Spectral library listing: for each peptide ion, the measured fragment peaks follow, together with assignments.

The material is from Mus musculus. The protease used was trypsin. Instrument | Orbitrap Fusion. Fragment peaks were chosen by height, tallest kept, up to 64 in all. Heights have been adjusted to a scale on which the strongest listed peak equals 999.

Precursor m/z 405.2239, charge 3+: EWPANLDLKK
125.071	39	?
129.102	654	y1-H2O
130.065	262	?
130.086	176	y1-NH3
132.081	351	?
139.050	127	?
141.102	403	?
147.113	253	y1
153.066	115	?
157.061	404	?
159.092	217	imm(W)
169.077	49	?
169.097	295	?
170.060	81	?
186.087	119	?
187.087	364	?
187.144	120	?
194.650	96	y3^2+
200.139	71	?
201.124	30	?
211.109	30	?
225.102	182	?
228.134	185	?
242.186	142	?
243.113	40	?
252.113	54	?
253.097	123	?
254.149	33	?
255.145	30	?
257.198	59	y2-H2O
260.196	44	?
270.124	999	?
275.207	260	y2
280.108	235	?
283.140	361	internal PAN
284.148	38	?
288.134	262	a2
298.118	149	b2-H2O
299.172	34	internal ANL
326.134	30	?
343.161	177	internal NLD
357.216	31	y6-NH3^2+
368.229	67	?
388.292	228	y3
396.228	75	internal PANL
397.167	49	?
414.198	144	internal ANLD
448.219	49	?
449.771	145	y8^2+
456.244	45	internal NLDL
493.242	33	?
494.224	63	?
503.319	188	y4
511.251	254	internal PANLD
527.283	51	?
532.253	44	?
596.341	30	?
616.403	119	y5
645.336	36	?
713.422	54	y6-NH3
730.446	282	y6
784.461	45	y7-NH3
801.483	367	y7
812.446	40	?
Certainty: near certain

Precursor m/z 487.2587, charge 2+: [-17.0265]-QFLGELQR
120.081	208	imm(F)
173.476	311	?
175.120	164	y1
207.790	118	?
231.111	174	a2
235.110	132	?
237.728	127	?
279.117	128	?
303.178	159	y2
348.256	125	?
360.677	154	?
367.747	123	?
369.070	121	?
399.233	152	y3-NH3
400.315	135	?
416.260	381	y3
425.308	123	?
465.575	155	?
545.310	238	y4
579.079	118	?
602.324	999	y5
660.199	131	?
715.411	133	y6
739.558	130	?
765.120	148	?
Certainty: near certain

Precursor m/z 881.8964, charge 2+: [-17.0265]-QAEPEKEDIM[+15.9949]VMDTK
129.102	321	y1-H2O
147.112	238	y1
199.106	117	?
227.102	287	?
228.229	116	?
230.149	109	y2-H2O
248.160	704	y2
277.306	129	?
281.435	132	?
307.283	102	?
335.250	117	?
355.197	206	internal PEK
363.186	248	y3
465.733	109	?
490.570	118	?
494.228	255	y4
510.640	109	?
568.496	124	?
593.301	152	y5
650.381	109	?
650.850	123	?
676.335	184	y6-CH4SO
694.345	293	y12-CH4SO^2+
712.352	170	internal PEKEDI
726.338	375	y12^2+
740.320	125	y6
745.370	120	?
760.359	148	?
789.437	109	?
795.358	199	b7
840.897	170	?
849.900	999	precursor-CH4SO^2+
853.418	158	y7
858.285	131	?
859.384	148	?
904.454	116	?
910.384	239	b8
950.464	144	?
1006.475	111	?
1033.511	134	?
1097.495	128	y9
1180.714	107	?
1288.974	119	?
1375.625	111	?
1451.642	144	b13-CH4SO
1488.785	129	?
Certainty: near certain

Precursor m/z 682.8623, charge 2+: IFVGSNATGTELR
120.081	357	imm(F)
129.102	21	?
136.075	54	?
165.900	30	?
175.119	107	y1
191.062	35	?
204.044	36	?
219.149	136	internal FV-CO
233.165	691	a2
240.135	37	?
247.143	47	internal FV
261.159	723	b2
288.203	163	y2
289.203	38	?
304.166	38	internal FVG
324.228	38	?
330.141	34	internal GSNA
346.146	34	?
358.174	38	internal VGSN
360.229	37	b3
365.204	37	y7-H2O^2+
384.187	50	?
417.252	36	b4
423.223	52	?
441.069	39	?
470.333	282	?
507.245	36	?
518.289	43	y4
536.310	61	?
560.875	35	?
569.275	40	?
575.314	201	y5
597.673	39	?
598.068	34	?
607.694	37	?
676.364	369	y6
729.393	42	y7-H2O
747.397	229	y7
844.427	33	y8-NH3
861.444	205	y8
866.616	41	?
931.457	47	b10-NH3
948.477	240	b10
987.487	83	y10-H2O
988.480	122	y10-NH3
1005.495	999	y10
1066.287	34	?
1087.548	85	y11-NH3
1088.533	47	?
1104.564	582	y11
1105.565	772	y11 isotope
1114.574	35	?
1252.625	98	?
1331.152	46	?
Certainty: near certain

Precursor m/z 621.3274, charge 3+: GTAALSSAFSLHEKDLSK
120.081	241	imm(F)
129.102	302	y1-H2O
130.086	146	y1-NH3
131.081	162	a2
136.076	109	?
141.066	281	b2-H2O
147.113	340	y1
167.082	119	?
175.120	154	?
185.093	102	?
187.071	112	?
200.140	137	?
212.103	569	b3-H2O
230.113	217	b3
234.144	167	y2
243.108	331	?
245.075	115	?
246.181	136	?
301.151	209	b4
328.197	136	?
446.296	162	?
504.292	326	?
590.354	103	y5
595.337	101	?
596.274	107	?
599.854	101	?
602.316	129	y10^2+
617.361	103	?
633.335	606	?
638.345	126	?
655.359	130	?
673.425	164	?
676.379	133	?
681.359	159	y12^2+
698.842	106	?
704.370	225	?
724.871	431	y13^2+
725.373	921	?
781.418	234	y14^2+
781.919	537	?
801.386	103	?
802.465	147	?
816.932	137	y15^2+
817.440	229	y15^2+ isotope
817.932	146	?
819.396	547	?
830.474	343	?
852.959	170	?
853.456	235	?
856.459	231	y7
858.967	110	?
887.496	999	?
893.531	105	?
899.474	101	?
916.518	203	?
948.446	277	?
970.523	175	?
1000.570	137	?
1056.574	138	y9
1057.561	142	?
1062.488	145	?
1103.520	118	?
1160.524	112	?
1203.651	147	y10
Certainty: near certain